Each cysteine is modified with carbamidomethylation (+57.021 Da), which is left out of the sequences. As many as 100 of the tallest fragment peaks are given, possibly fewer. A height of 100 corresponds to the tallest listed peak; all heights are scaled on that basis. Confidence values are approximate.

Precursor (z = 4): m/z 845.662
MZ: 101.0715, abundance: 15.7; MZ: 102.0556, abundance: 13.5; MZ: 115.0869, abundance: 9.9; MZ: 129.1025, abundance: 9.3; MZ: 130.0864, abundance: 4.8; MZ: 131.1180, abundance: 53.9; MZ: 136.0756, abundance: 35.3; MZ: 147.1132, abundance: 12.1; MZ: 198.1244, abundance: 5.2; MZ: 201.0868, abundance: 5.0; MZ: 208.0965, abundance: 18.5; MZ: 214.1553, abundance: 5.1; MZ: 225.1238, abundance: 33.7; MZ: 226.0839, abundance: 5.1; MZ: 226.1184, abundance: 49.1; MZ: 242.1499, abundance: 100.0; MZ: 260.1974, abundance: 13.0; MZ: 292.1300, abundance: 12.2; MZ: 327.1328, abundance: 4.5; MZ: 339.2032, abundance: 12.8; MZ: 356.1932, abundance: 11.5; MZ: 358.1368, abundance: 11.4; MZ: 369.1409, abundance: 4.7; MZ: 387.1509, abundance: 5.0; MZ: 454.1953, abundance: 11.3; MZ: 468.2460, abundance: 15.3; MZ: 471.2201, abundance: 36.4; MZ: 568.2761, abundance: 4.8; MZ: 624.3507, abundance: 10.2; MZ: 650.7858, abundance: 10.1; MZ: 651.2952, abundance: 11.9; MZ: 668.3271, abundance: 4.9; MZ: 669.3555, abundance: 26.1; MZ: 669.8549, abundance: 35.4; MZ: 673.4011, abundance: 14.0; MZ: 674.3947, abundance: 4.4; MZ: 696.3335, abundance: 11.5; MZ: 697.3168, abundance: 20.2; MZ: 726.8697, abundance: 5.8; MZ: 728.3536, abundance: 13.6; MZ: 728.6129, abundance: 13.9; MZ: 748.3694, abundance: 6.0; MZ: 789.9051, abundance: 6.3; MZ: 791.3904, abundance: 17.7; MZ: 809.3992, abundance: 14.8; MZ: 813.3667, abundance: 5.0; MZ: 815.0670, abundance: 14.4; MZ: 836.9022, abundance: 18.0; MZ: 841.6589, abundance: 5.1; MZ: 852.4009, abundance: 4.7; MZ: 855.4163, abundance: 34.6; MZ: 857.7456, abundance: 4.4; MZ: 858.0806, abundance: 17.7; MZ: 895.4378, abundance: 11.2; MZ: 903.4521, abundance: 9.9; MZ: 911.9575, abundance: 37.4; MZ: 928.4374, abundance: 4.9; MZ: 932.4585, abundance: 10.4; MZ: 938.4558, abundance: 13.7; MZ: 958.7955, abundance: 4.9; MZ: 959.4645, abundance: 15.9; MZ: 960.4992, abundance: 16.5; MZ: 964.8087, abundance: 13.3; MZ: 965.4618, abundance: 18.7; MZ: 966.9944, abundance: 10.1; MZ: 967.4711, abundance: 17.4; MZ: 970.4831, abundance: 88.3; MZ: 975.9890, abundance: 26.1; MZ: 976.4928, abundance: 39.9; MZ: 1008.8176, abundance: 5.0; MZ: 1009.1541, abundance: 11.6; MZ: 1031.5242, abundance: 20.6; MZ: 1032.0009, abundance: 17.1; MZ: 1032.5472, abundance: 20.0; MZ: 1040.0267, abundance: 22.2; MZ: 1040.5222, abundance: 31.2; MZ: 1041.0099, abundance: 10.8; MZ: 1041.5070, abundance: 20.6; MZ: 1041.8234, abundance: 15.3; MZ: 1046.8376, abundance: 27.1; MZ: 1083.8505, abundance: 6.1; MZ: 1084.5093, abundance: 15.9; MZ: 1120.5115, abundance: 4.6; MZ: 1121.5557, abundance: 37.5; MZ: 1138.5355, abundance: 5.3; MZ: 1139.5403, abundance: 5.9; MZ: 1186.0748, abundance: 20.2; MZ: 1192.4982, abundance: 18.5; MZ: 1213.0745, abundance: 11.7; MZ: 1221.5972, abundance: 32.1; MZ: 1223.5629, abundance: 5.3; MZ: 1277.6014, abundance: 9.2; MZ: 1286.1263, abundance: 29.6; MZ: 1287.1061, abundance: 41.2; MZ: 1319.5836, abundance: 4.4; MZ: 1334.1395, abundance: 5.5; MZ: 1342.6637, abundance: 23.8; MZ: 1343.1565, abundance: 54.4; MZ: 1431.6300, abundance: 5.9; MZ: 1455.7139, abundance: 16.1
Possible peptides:
1. LQNDPQLEAEYQQLQEDHQRQDQLREK (prob. 0.99)
Modifications: none
Molecular formula: C141H223N45O52
Theoretical neutral mass: 3378.6189 Da
Share of listed intensity explained: 68%
Backbone bonds with an ion: 18 of 26
Protein: Periplakin (PPL, O60437)
Protein positions: 1060-1086
Species: Homo sapiens
Order not fixed by the main ion series: L1-Q2, H18-D22, Q23-E26
Assignments:
Imm-Q	101.0715
Imm-E	102.0556
y1-H2O+	129.1025
y1-NH3+	130.0864
Imm-Y	136.0756
y1+	147.1132
int(PQ-CO)	198.1244
int(EA)	201.0868
a2+	214.1553
b2-NH3+	225.1238
int(PQ)	226.1184
b2+	242.1499
int(YQ)	292.1300
int(NDP)	327.1328
int(PQL)	339.2032
b3+	356.1932
int(QND)	358.1368
b4-NH3+	454.1953
int(PQLE)	468.2460
b4+	471.2201
b5+	568.2761
int(PQLEAE)	668.3271
y10++	669.3555
y10++ isotope	669.8549
y5+	673.4011
b6+	696.3335
y11++	726.8697
y12++	791.3904
y13++	855.4163
y20+++	857.7456
y21+++	895.4378
y14-NH3++	903.4521
y14++	911.9575
b8+	938.4558
y15-H2O++	966.9944
y15-NH3++	967.4711
y23+++	970.4831
y15++	975.9890
y15++ isotope	976.4928
y24+++	1008.8176
y24+++ isotope	1009.1541
y16-NH3++	1031.5242
y16++	1040.0267
y16++ isotope	1040.5222
y25+++	1046.8376
b10-H2O+	1120.5115
y17++	1121.5557
b10+	1138.5355
b10+ isotope	1139.5403
y18++	1186.0748
y19-NH3++	1213.0745
y19++	1221.5972
b20-H2O++	1223.5629
y20-NH3++	1277.6014
y20++	1286.1263
y21-NH3++	1334.1395
y21++	1342.6637
y21++ isotope	1343.1565

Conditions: Species of origin: Homo sapiens. Sample conditions: method: Q Exactive, LC-MS/MS. Peptides were generated by digestion with trypsin. Fragmented by HCD.